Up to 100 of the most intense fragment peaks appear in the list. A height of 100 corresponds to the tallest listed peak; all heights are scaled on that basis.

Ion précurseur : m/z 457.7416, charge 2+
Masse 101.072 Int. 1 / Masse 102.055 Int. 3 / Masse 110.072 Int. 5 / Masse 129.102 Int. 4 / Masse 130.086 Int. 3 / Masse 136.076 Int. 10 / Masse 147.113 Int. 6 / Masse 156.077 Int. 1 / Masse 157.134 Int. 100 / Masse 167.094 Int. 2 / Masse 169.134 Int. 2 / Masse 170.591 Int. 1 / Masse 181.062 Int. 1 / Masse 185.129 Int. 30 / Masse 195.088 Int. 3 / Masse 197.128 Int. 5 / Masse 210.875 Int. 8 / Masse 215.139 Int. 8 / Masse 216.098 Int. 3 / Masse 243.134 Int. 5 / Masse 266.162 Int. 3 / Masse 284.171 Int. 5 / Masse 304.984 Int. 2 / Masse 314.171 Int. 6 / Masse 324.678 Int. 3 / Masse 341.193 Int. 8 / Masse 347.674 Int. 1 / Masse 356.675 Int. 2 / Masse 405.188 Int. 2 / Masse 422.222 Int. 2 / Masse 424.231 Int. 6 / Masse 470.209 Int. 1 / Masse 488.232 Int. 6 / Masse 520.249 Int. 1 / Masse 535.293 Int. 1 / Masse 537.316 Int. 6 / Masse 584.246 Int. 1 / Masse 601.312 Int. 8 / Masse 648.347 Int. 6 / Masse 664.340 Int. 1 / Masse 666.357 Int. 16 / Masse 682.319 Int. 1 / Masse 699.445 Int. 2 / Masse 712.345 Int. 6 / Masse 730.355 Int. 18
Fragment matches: 157.134 a2 | 185.129 b2 | 730.355 y6 | 666.357 y6-64 | 215.139 int. LE-28 | 341.193 y3 | 601.312 y5 | 537.316 y5-64 | 488.232 y4 | 712.345 y6-18 | 147.113 y1 | 314.171 b3 | 424.231 y4-64 | 110.072 Imm-H | 243.134 int. LE | 284.171 y2 | 129.102 y1-18 | 195.088 int. GH | 266.162 y2-18 | 102.055 Imm-E | 130.086 y1-17 | 422.222 y7^2 | 356.675 y6-18^2 | 167.094 int. GH-28
Putative peptide: ALEIM[+15.9949]GHK [99%]
Theoretical neutral mass: 913.4691 Da
Intensity explained: 83%
From protein: Aspartate ammonia-lyase (ansB, P26899)
Protein's organism: Bacillus subtilis
Neutral mass: 913.469 Da

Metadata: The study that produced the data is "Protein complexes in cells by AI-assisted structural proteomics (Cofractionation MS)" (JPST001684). The analysed material came from Bacillus subtilis subsp. subtilis str. 168. The digesting enzyme was trypsin. MS/MS acquired on Q Exactive.